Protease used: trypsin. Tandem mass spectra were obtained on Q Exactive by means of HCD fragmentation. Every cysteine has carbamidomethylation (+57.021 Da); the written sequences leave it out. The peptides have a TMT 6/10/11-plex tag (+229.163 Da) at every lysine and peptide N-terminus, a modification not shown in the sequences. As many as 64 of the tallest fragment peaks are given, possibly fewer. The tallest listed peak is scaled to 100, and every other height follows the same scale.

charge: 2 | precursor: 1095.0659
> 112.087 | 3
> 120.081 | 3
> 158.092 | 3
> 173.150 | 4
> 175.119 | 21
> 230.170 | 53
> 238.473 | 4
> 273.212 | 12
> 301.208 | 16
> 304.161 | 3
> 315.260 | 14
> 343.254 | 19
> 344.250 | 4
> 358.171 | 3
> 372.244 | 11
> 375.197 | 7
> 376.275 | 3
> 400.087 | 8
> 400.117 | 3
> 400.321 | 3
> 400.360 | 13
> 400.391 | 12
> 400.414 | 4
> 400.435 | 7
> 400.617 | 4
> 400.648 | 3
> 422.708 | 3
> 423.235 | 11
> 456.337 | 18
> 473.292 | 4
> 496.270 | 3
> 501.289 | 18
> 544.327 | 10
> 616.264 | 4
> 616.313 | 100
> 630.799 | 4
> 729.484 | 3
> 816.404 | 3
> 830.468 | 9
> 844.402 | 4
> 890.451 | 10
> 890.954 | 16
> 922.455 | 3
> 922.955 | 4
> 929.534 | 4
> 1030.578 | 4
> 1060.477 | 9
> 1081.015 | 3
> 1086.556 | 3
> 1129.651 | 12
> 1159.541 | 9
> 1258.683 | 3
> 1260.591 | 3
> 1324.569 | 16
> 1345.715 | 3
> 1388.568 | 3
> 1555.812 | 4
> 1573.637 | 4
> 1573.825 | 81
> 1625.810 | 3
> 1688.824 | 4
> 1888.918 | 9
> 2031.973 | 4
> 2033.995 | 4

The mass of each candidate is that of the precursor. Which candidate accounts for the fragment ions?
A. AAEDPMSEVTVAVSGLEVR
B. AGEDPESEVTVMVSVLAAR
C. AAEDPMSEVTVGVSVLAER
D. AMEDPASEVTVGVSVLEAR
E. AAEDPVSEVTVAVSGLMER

Option C. Matching the b and y ions to the spectrum gives 18 for A, 3 for B, 20 for C, 14 for D and 9 for E.

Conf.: confident
Fragment ions:
imm. R-NH3: 112.087
y1-NH3: 158.092
y1: 175.119
intact tag: 230.170
a1: 273.212
b1: 301.208
y2: 304.161
a2: 344.250
y3-NH3: 358.171
b2: 372.244
y3: 375.197
a3: 473.292
b3: 501.289
b4: 616.313
a6: 816.404
y8: 830.468
b6: 844.402
y9: 929.534
y10: 1030.578
b8: 1060.477
precursor-NH3^2: 1086.556
y11: 1129.651
b9: 1159.541
y12: 1258.683
b10: 1260.591
y13: 1345.715
y15-H2O: 1555.812
y15: 1573.825
y16: 1688.824
y18: 1888.918